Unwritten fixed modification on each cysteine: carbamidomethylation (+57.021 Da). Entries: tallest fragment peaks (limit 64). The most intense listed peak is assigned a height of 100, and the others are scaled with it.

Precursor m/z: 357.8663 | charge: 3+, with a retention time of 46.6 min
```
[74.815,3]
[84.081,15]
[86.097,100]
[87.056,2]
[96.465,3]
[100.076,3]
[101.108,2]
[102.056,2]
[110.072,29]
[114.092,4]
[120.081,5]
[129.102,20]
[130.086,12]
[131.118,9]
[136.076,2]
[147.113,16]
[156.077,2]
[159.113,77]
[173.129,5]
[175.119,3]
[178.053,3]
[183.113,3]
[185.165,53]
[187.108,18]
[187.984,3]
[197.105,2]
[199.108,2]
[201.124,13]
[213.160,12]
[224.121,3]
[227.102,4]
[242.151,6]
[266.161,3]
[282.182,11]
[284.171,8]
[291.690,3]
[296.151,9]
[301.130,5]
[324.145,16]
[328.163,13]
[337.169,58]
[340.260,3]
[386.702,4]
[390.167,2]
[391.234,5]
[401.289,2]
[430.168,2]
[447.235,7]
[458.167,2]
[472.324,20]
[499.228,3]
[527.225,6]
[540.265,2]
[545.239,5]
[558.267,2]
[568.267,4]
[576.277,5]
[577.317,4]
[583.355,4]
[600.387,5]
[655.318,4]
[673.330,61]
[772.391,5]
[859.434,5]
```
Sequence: VLSVPEYHK
Conf.: 99%
Theoretical neutral mass: 1070.5760 Da
Bond coverage: 7 of 8
Species: Pristionchus pacificus
Measured neutral mass: 1070.577 Da
Stretches of unproven order: V1-L2
Matched peaks:
immonium L/I: 86.10
int. SV-CO: 159.11
y5: 673.33
y5++: 337.17
a2: 185.17
immonium H: 110.07
y1-H2O: 129.10
int. SV: 187.11
y1: 147.11
immonium K-NH3: 84.08
int. LS: 201.12
y5-H2O++: 328.16
y1-NH3: 130.09
b2: 213.16
b3-H2O: 282.18
y2: 284.17
y3: 447.24
int. PEYH: 527.23
int. LS-CO: 173.13
y7: 859.43
y6: 772.39
int. YH: 301.13
y4: 576.28
y5-H2O: 655.32
int. PE: 227.10
y6++: 386.70
y3++: 224.12
y2-H2O: 266.16
int. LS-H2O: 183.11
y4-H2O: 558.27
immonium Y: 136.08
immonium K: 101.11
int. PEY: 390.17
immonium E: 102.06
int. EYH: 430.17
int. PE-CO: 199.11

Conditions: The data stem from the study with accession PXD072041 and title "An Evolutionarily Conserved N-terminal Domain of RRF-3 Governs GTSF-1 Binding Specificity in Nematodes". Species in the dataset: Caenorhabditis briggsae and Pristionchus pacificus. Conditions of this sample: material: whole animals (gravid adults); genotype: wild type; treatment: IgG control (rabbit IgG); time: adult; extract: immunoprecipitation. The sample was digested using trypsin. Recorded with HCD fragmentation (instrument: Q Exactive Plus).